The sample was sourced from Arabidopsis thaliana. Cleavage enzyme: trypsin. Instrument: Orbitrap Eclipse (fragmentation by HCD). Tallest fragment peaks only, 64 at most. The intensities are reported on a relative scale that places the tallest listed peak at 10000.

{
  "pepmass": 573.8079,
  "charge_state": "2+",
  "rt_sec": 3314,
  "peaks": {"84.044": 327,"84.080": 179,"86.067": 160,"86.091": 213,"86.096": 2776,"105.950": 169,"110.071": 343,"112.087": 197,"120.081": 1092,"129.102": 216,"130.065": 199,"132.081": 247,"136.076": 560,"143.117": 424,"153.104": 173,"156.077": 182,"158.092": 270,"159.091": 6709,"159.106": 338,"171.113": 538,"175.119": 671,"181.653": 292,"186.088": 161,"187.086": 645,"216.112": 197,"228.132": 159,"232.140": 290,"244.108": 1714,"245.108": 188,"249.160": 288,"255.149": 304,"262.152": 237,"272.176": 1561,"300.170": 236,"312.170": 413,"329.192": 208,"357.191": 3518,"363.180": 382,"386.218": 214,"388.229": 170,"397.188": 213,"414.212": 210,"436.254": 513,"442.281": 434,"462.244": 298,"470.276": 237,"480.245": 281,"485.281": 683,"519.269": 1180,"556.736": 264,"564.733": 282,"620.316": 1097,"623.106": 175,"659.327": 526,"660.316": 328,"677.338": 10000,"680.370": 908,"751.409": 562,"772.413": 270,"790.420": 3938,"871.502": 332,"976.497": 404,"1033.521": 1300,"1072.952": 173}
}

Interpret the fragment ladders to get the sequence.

The precursor at m/z 573.8079 with charge 2+ has a neutral mass of 1145.601 Da.

Here is the y series, read from the C-terminus and starting from water plus a proton (19.018):
y1 175.119: +156.101 = R
y2 232.140: +57.021 = G
y3 363.180: +131.040 = M
y4 462.244: +99.064 = V
y5 519.269: +57.025 = G
y6 620.316: +101.047 = T
y7 677.338: +57.022 = G
y8 790.420: +113.082 = L/I
y9 976.497: +186.077 = W
y10 1033.521: +57.024 = G
What is left from the last y ion to MH+: 113.09 = L/I

b series (read from the N-terminus; start 1.007, a proton):
b2 171.113: +170.106 = a gap consistent with A + V, or G + L/I
b3 357.191: +186.078 = W
b4 470.276: +113.085 = L/I

The spectrum matches IGWIGTGVMGR, whose calculated mass is 1145.602 Da. The mass differences alone cannot distinguish L from I.

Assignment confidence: 99%
Matched peaks:
- y1, 175.119
- y2, 232.140
- y3, 363.180
- y4, 462.244
- y5, 519.269
- y6, 620.316
- y7, 677.338
- y8, 790.420
- y9, 976.497
- y10, 1033.521
- b2, 171.113
- b3, 357.191
- b4, 470.276
- y1-17, 158.092
- y7-18, 659.327
- y7-17, 660.316
- y8-18, 772.413
- y9-17^2, 480.245
- b2-18, 153.104
- a2, 143.117
- a4, 442.281
- int. GW-28, 216.112
- int. GW, 244.108
- int. WI-28, 272.176
- int. WI, 300.170
- int. GWIG, 414.212
- imm L/I, 86.096
- imm R-17, 112.087
- imm W, 159.091